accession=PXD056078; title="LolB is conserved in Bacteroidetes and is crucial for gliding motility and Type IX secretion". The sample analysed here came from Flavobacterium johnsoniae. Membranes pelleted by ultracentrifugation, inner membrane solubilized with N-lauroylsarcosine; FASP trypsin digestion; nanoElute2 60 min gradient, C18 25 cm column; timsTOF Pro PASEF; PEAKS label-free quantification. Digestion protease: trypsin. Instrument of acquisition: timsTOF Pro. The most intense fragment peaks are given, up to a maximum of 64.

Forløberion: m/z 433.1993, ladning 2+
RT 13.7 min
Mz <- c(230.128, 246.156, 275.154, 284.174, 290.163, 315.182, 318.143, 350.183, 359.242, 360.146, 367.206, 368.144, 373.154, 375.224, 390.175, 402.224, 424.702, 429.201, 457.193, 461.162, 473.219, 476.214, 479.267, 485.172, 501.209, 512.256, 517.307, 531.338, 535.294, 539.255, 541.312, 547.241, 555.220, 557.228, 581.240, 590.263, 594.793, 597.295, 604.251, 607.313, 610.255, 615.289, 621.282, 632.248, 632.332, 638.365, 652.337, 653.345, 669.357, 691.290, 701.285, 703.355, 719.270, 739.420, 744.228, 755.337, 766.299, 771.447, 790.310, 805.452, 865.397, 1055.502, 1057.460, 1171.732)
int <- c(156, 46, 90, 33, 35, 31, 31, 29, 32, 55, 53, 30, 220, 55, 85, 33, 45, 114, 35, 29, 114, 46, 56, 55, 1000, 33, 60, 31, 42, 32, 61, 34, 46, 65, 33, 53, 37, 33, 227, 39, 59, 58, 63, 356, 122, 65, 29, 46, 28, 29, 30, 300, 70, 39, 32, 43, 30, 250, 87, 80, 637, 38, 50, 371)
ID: no reliable match
Observed mass: 864.384 Da